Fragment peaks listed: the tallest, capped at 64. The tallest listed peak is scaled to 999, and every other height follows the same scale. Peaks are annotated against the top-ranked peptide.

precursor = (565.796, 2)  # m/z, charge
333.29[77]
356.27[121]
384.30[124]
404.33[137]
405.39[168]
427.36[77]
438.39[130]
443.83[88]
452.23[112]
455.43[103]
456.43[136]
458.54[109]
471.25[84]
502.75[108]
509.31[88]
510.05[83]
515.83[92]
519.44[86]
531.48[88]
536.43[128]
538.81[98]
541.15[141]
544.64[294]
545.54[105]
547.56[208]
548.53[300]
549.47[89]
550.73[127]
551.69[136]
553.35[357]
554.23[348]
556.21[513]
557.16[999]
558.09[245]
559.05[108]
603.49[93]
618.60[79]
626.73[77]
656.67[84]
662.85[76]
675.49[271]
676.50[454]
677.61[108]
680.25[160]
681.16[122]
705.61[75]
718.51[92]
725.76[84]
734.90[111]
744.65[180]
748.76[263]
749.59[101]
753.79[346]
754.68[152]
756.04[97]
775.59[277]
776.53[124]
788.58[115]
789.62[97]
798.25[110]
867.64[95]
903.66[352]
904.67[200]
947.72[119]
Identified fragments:
ion	m/z
y2	333.29
y5	676.50
y6	775.59
y7	903.66
b3	356.27
b4	455.43
b4-17	438.39
a4	427.36
precursor-18^2+	557.16
y5 isotope	677.61
y6 isotope	776.53
y7 isotope	904.67
What it could be: {"LNQVDDIWK": "very strong, 98%"}
PTMs: none | Molecular formula: C51H79N13O16 | Calculated monoisotopic mass: 1129.5768 Da | Explained intensity: 28% | Bond coverage: 4 of 8 | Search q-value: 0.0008

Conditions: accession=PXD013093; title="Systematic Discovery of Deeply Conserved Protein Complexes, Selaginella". Species of origin: Selaginella moellendorffii. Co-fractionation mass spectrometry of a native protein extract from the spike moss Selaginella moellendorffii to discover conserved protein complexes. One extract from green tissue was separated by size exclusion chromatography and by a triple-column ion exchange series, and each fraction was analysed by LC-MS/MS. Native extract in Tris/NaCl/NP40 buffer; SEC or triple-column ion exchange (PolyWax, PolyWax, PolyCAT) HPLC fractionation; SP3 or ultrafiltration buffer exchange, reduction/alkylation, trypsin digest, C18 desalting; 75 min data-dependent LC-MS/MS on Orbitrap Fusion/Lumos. The sample: run type: fraction series; material: green tissue; extract: native protein extract, size exclusion chromatography; fraction: SEC fraction 04. Digested with trypsin. MS instrument: Orbitrap Fusion Lumos. Fragment tolerance: 0.5 m/z.